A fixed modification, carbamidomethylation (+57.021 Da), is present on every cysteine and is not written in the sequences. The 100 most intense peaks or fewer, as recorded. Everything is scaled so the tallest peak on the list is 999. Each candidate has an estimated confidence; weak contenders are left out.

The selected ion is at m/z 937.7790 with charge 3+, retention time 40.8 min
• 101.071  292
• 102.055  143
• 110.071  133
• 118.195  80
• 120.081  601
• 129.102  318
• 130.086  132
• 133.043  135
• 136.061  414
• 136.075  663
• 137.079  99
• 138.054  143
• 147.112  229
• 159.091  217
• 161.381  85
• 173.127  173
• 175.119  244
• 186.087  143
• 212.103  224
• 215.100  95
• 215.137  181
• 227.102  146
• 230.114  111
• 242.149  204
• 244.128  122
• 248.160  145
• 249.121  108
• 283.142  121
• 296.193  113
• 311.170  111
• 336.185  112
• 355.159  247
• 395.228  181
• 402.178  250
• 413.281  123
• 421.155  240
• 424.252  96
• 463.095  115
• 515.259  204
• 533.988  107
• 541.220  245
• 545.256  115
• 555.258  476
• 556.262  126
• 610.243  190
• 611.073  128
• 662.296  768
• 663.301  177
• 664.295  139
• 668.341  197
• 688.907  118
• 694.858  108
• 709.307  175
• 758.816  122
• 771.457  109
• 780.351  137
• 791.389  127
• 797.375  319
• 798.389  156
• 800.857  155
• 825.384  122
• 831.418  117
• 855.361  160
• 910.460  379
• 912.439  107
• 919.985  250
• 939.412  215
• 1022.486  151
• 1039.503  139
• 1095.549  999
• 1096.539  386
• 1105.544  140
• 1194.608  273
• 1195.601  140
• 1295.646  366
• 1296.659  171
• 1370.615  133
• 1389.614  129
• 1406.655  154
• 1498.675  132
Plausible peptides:
1) IQCLM(ox)PEQGESVQTVGQIELCFTK (99%)
Modified residues: oxidation on M5
Formula: C119H195N31O41S3
Calculated monoisotopic mass: 2810.3289 Da
Explained intensity: 51%
Bond coverage: 14 of 23
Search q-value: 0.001
Observed mass: 2810.315 Da
Residues whose order the peaks leave open: I1-Q2, P6-Q13, G16-Q17
Matched peaks:
mz,ion
147.112,y1
248.160,y2
395.228,y3
555.258,y4
668.341,y5
797.375,y6
910.460,y7
1095.549,y9
1194.608,y10
1295.646,y11
242.149,b2
402.178,b3
515.259,b4
662.296,b5
129.102,y1-18
130.086,y1-17
780.351,y6-17
1370.615,b12-18
1498.675,b13-18
355.159,internal-PEQ
421.155,internal-CLM(ox)
541.220,internal-PEQGE
101.071,Imm-Q
102.055,Imm-E
120.081,Imm-F
133.043,Imm-C(cam)
556.262,y4 M+1
663.301,b5 M+1
1195.601,y10 M+1
1296.659,y11 M+1

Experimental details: Cleaved with trypsin. Instrument for these spectra: Q Exactive.